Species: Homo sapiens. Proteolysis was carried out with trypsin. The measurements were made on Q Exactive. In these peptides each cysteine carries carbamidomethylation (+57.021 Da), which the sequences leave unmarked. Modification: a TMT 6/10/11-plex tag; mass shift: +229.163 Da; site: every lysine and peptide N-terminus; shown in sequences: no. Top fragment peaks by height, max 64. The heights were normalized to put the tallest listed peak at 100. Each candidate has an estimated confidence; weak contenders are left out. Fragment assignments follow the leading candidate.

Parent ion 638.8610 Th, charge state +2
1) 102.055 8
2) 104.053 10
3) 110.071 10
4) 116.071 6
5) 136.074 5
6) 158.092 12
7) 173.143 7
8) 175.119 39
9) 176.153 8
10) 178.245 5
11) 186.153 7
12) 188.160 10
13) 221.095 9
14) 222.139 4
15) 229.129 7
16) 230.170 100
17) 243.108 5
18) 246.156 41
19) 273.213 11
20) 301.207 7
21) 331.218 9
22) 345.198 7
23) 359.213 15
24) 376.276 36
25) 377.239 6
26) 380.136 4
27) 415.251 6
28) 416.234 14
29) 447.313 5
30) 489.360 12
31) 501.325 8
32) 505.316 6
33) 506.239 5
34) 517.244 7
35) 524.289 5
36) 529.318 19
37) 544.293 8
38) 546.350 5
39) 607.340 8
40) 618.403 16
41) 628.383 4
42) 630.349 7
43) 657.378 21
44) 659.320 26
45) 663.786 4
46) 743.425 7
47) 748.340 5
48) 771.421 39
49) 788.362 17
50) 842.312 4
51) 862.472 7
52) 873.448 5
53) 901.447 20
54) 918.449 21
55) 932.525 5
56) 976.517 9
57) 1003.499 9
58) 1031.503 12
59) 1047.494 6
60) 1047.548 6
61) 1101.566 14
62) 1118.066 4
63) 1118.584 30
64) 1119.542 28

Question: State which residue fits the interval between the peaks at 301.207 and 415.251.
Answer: The gap comes to 114.044. The residue that fits is asparagine (N), residue mass 114.043.

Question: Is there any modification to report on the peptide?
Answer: No, none.

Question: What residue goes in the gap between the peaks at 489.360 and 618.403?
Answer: The gap comes to 129.043. The residue that fits is glutamate (E), residue mass 129.043.

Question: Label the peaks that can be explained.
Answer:
y1+	376.276
y2+	489.360
y3+	618.403
y5+	862.472
y6+	976.517
b1+	301.207
b2+	415.251
b3+	544.293
b4+	659.320
b5+	788.362
b6+	901.447
a1+	273.213
a6+	873.448
parent-NH3++	630.349
immonium E	102.055
cleaved tag	230.170

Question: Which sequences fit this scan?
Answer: ANEDELK (98%)

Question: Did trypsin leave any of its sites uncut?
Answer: None were missed.

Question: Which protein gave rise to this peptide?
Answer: 26S proteasome non-ATPase regulatory subunit 6 (PSMD6, Q15008), residues 76 to 82 (other genes whose proteins hold it: 1).